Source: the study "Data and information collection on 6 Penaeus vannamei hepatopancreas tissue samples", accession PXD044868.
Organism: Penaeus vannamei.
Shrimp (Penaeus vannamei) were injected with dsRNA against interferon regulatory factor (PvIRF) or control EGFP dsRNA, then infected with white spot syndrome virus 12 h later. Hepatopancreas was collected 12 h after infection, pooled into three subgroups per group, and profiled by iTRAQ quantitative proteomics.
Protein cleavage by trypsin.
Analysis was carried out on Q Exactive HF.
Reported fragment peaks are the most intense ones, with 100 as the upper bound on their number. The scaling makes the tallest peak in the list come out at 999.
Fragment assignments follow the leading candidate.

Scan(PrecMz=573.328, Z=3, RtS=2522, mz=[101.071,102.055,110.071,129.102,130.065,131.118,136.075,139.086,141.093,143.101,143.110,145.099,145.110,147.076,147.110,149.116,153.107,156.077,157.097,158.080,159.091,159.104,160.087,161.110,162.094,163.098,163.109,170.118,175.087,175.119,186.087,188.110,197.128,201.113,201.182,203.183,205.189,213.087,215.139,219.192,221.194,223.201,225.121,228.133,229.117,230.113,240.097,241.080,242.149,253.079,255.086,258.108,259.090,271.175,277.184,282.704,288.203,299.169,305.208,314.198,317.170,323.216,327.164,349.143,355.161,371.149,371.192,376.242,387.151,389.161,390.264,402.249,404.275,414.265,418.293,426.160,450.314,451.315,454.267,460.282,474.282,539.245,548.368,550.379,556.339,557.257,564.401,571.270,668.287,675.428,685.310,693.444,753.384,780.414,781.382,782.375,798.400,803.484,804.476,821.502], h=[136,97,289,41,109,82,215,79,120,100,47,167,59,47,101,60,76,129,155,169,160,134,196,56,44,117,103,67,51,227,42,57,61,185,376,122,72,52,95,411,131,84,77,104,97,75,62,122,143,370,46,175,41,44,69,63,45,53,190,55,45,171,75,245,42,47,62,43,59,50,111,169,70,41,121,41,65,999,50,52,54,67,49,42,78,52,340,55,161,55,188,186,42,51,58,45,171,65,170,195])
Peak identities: 451.315 y1, 564.401 y2, 282.704 y2 2+, 693.444 y3, 821.502 y4, 242.149 b2, 371.192 b3, 571.270 b5, 685.310 b6, 798.400 b7, 675.428 y3-H2O, 803.484 y4-H2O, 804.476 y4-NH3, 402.249 y4-H2O 2+, 225.121 b2-NH3, 668.287 b6-NH3, 299.169 int. ANL, 387.151 int. QEE, 101.071 immonium Q, 102.055 immonium E
Potential peptides:
1. LQEEANLVQELK[iTRAQ8plex] (0.99)
Theoretical neutral mass: 1716.9565 Da
Matched intensity: 30%
Protein's organism: Penaeus vannamei
Order taken from the database: L1-Q2, E4-A5